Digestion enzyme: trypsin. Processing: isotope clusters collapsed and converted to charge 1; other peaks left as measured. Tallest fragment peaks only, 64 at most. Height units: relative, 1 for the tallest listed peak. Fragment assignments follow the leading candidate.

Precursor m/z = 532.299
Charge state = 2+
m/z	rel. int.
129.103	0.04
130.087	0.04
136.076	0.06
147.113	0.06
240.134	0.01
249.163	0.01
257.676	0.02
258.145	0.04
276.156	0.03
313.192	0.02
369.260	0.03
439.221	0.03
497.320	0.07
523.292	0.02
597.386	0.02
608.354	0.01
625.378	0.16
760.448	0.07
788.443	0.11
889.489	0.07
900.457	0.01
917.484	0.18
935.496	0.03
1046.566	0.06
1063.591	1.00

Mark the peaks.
{"147.113": "y1+", "276.156": "y2+", "439.221": "y3+", "369.260": "b3+", "497.320": "b4+", "249.163": "b4++", "625.378": "b5+", "313.192": "b5++", "788.443": "b6+", "917.484": "b7+", "129.103": "y1-H2O+", "130.087": "y1-NH3+", "258.145": "y2-H2O+", "608.354": "b5-NH3+", "900.457": "b7-NH3+", "597.386": "a5+", "760.448": "a6+", "889.489": "a7+", "523.292": "precursor-H2O++", "1063.591": "precursor+", "136.076": "imm(Y)"}

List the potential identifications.
* RLVQQYEK [confident]

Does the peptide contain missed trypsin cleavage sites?
Yes: after R1 (1 in all).

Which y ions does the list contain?
y1, y2 and y3.